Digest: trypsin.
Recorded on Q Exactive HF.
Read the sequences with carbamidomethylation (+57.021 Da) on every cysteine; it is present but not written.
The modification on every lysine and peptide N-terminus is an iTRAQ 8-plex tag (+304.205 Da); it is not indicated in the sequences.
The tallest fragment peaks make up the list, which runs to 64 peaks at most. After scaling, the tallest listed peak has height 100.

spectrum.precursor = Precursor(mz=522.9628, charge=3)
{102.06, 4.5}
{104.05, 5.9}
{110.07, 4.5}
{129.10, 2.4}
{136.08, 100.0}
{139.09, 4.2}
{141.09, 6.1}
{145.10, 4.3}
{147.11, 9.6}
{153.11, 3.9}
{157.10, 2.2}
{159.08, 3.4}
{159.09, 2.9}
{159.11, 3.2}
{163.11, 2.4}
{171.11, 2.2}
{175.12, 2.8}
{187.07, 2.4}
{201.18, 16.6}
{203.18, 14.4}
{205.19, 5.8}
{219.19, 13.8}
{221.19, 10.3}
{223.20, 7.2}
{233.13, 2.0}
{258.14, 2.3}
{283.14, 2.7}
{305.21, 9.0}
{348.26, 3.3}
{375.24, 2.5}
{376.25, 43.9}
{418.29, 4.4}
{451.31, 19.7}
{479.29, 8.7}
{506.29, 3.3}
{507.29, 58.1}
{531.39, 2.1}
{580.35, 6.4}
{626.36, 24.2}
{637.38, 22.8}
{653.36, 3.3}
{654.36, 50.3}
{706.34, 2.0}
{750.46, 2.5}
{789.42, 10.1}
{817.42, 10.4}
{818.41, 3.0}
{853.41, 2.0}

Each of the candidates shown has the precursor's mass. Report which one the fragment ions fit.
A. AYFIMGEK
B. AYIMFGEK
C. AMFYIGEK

C; AMFYIGEK. The b and y ion matches total 4 for A, 4 for B and 8 for C.

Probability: 0.99
Fragment assignments:
136.08 Imm-Y
507.29 b2
654.36 b3
376.25 b1
626.36 a3
637.38 y3
451.31 y1
817.42 b4
789.42 a4
305.21 cleaved tag
479.29 a2
580.35 y2
104.05 Imm-M
102.06 Imm-E
159.08 internal GE-CO
348.26 a1
750.46 y4
187.07 internal GE
171.11 internal IG